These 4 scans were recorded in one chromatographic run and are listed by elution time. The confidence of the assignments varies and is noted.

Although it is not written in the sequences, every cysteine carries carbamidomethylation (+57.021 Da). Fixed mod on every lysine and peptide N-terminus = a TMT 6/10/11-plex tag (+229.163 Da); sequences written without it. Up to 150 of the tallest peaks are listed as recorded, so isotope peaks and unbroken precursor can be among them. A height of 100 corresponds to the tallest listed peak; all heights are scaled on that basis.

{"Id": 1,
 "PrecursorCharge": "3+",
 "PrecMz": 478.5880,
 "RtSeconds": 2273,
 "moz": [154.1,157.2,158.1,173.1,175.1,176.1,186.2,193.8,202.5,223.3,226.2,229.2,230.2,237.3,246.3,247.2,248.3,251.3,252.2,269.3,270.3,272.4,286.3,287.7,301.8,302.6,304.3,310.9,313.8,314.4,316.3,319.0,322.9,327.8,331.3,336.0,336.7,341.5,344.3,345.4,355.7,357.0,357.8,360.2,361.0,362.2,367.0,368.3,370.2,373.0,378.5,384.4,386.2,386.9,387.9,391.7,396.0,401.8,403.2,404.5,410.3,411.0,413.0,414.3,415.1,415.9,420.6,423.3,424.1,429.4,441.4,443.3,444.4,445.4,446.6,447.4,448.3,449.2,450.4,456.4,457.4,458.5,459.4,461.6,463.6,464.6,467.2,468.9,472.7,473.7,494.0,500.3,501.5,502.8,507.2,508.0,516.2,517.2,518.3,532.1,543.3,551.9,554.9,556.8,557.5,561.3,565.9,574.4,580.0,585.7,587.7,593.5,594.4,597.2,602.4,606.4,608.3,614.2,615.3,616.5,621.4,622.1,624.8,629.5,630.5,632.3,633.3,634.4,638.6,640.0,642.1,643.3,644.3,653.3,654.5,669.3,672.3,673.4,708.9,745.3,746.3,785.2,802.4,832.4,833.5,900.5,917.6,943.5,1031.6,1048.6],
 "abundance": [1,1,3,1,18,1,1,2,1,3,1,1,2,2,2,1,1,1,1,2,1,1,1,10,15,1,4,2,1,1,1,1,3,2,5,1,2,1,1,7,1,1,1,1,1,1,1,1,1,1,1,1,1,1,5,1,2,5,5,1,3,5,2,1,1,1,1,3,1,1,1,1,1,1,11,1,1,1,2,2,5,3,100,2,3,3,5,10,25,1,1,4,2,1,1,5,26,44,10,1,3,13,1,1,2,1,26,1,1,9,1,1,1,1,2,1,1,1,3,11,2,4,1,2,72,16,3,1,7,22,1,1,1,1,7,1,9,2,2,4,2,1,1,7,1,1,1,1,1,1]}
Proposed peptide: RSESLDNVQ[+0.9840]R
Posterior probability: 99%
Elemental formula: C55[13C]4H101N18[15N]O22; Explained intensity: 51%; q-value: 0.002; From protein: 60S ribosomal protein L13 (PAPYR_9281, A0ABQ8UEC2); Protein positions: 102-111
Identified fragments:
- y1-NH3+, 158.1
- y1+, 175.1
- b2++, 237.3
- b3++, 301.8
- y2+, 304.3
- b5++, 401.8
- y3+, 403.2
- b6++, 459.4
- y4+, 517.2
- y4+ iso1, 518.3
- b8++, 565.9
- b9++, 630.5
- y5+, 632.3
- y5+ iso1, 633.3
- b4-NH3+, 672.3
- b4-NH3+ iso1, 673.4
- y6+, 745.3
- y6+ iso1, 746.3
- y7+, 832.4
- y7+ iso1, 833.5

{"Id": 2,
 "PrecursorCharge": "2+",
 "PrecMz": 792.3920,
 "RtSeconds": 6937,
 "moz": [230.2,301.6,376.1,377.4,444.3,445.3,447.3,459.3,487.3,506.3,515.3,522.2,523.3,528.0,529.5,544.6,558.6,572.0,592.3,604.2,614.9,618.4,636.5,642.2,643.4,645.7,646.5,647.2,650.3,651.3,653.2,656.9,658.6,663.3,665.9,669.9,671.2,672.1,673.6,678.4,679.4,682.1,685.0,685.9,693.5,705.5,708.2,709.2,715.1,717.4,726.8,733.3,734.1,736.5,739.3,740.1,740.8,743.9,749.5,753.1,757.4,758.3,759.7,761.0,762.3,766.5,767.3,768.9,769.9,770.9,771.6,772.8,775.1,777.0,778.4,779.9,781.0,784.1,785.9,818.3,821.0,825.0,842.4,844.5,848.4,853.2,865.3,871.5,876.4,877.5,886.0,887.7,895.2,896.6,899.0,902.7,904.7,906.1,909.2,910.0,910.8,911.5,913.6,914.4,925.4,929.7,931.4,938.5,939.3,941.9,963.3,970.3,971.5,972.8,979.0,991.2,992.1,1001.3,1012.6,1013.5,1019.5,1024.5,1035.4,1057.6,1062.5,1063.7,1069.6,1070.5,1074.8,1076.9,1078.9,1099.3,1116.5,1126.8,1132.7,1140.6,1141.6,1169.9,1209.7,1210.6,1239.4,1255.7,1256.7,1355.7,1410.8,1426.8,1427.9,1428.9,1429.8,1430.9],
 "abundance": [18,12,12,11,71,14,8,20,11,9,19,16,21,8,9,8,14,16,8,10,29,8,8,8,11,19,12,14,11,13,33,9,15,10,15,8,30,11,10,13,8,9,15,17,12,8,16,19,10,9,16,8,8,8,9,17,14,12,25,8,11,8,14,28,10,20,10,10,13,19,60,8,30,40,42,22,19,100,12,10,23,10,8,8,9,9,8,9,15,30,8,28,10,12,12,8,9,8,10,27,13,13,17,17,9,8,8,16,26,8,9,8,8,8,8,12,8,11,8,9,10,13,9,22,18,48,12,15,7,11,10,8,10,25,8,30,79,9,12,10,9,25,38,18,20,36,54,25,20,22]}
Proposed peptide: VDAMMVGEFAQ[+0.9840]R
Posterior probability: 95%
Elemental formula: C65[13C]4H111N16[15N]O21S2; Explained intensity: 12%; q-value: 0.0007; From protein: Histidine kinase (PAPYR_703, A0ABQ8UZ95); Protein positions: 420-431
Identified fragments:
- b2+, 444.3
- b2+ iso1, 445.3
- a3+, 487.3
- b3+, 515.3
- y4+, 522.2
- a4+, 618.4
- y5+, 651.3
- a5+, 749.5
- y8+, 938.5
- b8+, 1062.5
- y9+, 1069.6
- y10+, 1140.6
- b9+, 1209.7
- b9+ iso1, 1210.6
- y11+, 1255.7

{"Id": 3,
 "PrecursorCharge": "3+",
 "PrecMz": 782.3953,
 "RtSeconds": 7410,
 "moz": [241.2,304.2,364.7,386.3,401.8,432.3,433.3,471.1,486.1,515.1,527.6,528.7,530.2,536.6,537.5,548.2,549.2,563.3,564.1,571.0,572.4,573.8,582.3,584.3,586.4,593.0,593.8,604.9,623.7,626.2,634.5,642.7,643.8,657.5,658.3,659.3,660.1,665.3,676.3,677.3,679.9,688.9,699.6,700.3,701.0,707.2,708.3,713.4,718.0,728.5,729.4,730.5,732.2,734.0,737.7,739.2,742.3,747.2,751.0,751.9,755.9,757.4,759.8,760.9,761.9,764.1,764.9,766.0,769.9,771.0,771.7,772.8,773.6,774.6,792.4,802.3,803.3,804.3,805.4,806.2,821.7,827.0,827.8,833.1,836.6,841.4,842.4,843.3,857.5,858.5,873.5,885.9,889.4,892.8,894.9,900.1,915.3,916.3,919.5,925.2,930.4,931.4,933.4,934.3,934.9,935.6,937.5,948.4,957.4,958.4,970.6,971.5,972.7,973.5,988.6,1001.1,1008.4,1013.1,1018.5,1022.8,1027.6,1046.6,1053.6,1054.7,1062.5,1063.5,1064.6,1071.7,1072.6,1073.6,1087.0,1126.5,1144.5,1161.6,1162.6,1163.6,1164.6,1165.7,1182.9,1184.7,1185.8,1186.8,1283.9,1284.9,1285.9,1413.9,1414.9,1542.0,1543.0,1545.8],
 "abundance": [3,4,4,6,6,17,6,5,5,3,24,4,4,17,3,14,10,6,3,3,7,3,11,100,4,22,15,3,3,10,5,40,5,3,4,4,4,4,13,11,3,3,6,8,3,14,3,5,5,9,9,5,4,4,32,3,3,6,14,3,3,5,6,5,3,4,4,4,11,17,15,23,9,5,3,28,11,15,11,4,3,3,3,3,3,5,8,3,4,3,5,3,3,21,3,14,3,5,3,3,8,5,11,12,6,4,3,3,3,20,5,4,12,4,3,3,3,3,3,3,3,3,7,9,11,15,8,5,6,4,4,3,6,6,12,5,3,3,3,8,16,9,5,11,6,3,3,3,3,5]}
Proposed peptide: IQQ[+0.9840]QIETIVEEQQDEER
Posterior probability: 40%
Also possible: IQQQ[+0.9840]IETIVEEQQDEER, 35%; IQ[+0.9840]QQIETIVEEQQDEER, 10%
These differ only in where the modification sits.
From protein: Template-activating factor I (PAPYR_10315, A0ABQ8U934); Protein positions: 31-47
Identified fragments under the best match:
- y2+, 304.2
- y4+, 548.2
- b3-H2O+, 582.3
- b8-H2O++, 584.3
- b8++, 593.0
- b9++, 642.7
- y5+, 676.3
- b10++, 707.2
- b4+, 728.5
- b11++, 771.7
- y6+, 804.3
- y7+, 933.4
- b6+, 970.6
- b7-NH3+, 1054.7
- y8+, 1062.5
- b7+, 1071.7
- y9+, 1161.6
- b8+, 1184.7

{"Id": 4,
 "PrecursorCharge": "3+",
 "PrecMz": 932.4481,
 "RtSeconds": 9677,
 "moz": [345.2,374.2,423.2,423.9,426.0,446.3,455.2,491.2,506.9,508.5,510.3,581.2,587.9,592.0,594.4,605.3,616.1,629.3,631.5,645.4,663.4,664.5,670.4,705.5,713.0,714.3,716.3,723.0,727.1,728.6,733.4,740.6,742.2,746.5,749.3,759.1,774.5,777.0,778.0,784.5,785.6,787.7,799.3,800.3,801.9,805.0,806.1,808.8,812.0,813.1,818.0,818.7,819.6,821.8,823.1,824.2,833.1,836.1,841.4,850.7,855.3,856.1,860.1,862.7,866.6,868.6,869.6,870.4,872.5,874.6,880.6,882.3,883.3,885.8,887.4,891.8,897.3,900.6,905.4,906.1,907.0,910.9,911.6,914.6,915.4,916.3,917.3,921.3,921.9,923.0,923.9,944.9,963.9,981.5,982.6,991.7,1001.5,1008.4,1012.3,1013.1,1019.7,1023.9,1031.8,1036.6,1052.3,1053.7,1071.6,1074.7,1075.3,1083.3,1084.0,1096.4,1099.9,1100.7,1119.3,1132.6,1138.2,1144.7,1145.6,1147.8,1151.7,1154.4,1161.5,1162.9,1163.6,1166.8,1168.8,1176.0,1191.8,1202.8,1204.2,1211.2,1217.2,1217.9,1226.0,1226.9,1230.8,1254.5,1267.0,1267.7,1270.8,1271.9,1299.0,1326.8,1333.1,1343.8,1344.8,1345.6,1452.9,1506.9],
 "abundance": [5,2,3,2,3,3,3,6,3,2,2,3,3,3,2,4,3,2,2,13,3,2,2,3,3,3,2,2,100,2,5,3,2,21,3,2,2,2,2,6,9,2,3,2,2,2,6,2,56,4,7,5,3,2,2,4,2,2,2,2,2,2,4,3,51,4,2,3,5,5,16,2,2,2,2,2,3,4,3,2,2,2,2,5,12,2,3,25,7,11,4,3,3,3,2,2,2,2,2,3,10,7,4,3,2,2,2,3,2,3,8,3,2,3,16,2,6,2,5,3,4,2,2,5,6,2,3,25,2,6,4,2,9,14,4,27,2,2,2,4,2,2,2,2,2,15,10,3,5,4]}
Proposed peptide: EPHWAYFEYPPIDYQALTYY
Posterior probability: 99%
Elemental formula: C135[13C]4H180N25[15N]O36; Explained intensity: 29%; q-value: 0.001
Identified fragments:
- y2+, 345.2
- y3+, 446.3
- b8++, 645.4
- b9++, 727.1
- b12++, 880.6
- b14++, 1019.7
- y8+, 1036.6
- b15++, 1084.0
- b16++, 1119.3
- b17++, 1176.0
- b18-H2O++, 1217.2
- y11+, 1343.8
- y11+ iso1, 1344.8
- b9+, 1452.9
- y12+, 1506.9

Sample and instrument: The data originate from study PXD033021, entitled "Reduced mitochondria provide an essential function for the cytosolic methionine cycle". Sample: Paratrimastix pyriformis. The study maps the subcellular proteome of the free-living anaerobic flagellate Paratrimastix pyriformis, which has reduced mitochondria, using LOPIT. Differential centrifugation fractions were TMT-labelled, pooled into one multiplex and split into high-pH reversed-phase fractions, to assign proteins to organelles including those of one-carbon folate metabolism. Recorded for this sample: material: cells; tmt channels: differential centrifugation subcellular fractions (LOPIT). enzyme=trypsin. Acquired on Orbitrap Fusion with CID. The fragment scans are low resolution (about ±0.5 m/z).